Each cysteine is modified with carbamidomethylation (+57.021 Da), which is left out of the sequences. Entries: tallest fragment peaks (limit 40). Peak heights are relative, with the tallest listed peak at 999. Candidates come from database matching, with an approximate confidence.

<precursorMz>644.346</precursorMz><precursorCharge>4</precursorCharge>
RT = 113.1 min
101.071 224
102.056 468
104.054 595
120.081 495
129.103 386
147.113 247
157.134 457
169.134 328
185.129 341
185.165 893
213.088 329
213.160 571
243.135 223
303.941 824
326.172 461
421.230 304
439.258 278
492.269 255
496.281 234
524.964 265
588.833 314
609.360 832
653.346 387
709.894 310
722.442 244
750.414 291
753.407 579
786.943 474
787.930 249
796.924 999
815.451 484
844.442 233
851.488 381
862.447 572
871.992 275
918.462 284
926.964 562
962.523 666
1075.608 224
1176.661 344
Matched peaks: y1 (147.113); y3 (421.230); y4 (492.269); y8 (962.523); y9 (1075.608); y10 (1176.661); y10^2 (588.833); y11^2 (653.346); y12^2 (709.894); y13^2 (753.407); y14^2 (796.924); y15^2 (862.447); y16^2 (926.964); b2 (213.160); b5 (496.281); b6 (609.360); b7 (722.442); b8 (851.488); y1-H2O (129.103); y7-NH3 (844.442); y14-H2O^2 (787.930); y16-NH3^2 (918.462); a2 (185.165); internal-LA-CO (157.134); internal-LA (185.129); internal-PD (213.088); internal-LE (243.135); internal-PDL (326.172); internal-PDLL (439.258); imm(Q) (101.071); imm(E) (102.056); imm(M) (104.054)
Putative peptide: LVAPDLLEMSSLETITQQLAHHK
Confidence in the match: 99%
Modifications: none
Theoretical neutral mass: 2573.3523 Da
Explained intensity: 80%
Cleavages seen: 15 of 22
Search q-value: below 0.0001
Source protein: Nesprin-1 (Syne1, Q6ZWR6)
Organism: Mus musculus
Precursor neutral mass: 2573.355 Da
Order not fixed by the main ion series: L1-V2, A3-D5, T16-L19

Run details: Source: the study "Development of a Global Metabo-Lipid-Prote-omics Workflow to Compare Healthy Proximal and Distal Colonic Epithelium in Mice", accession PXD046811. organism=Mus musculus. The peptides result from digestion with trypsin. Mass spectrometer: Q Exactive HF-X. Fragmentation method: HCD.